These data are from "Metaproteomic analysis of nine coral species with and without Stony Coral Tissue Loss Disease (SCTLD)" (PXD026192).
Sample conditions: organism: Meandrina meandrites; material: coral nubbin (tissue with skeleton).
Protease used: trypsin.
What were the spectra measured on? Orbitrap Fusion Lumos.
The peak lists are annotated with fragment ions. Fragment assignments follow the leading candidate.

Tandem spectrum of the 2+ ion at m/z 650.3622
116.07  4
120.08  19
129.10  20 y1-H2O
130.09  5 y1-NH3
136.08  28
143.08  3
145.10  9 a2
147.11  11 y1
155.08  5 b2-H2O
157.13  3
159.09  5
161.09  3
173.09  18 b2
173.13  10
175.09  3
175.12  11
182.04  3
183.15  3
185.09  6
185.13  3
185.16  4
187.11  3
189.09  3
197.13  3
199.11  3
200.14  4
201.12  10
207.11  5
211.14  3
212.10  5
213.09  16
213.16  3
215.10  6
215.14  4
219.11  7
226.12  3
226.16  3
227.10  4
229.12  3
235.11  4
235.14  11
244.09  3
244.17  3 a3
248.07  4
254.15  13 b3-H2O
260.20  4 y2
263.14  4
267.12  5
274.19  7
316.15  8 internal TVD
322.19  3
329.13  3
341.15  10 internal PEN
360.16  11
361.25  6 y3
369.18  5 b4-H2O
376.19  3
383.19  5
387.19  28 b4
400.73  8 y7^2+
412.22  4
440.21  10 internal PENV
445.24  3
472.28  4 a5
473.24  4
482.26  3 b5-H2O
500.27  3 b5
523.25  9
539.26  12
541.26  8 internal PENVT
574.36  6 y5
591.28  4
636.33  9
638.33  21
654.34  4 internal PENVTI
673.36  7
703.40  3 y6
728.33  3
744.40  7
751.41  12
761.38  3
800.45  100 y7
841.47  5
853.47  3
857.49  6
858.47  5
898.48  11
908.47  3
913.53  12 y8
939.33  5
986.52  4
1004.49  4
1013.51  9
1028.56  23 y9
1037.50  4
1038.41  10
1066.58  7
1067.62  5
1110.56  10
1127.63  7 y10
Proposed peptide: ATVDIPENVTIK [secure]
Molecular formula: C57H98N14O20
Precursor error: +1.3 ppm
Intensity explained: 43%
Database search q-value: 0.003
Termini: one end was not made by the enzyme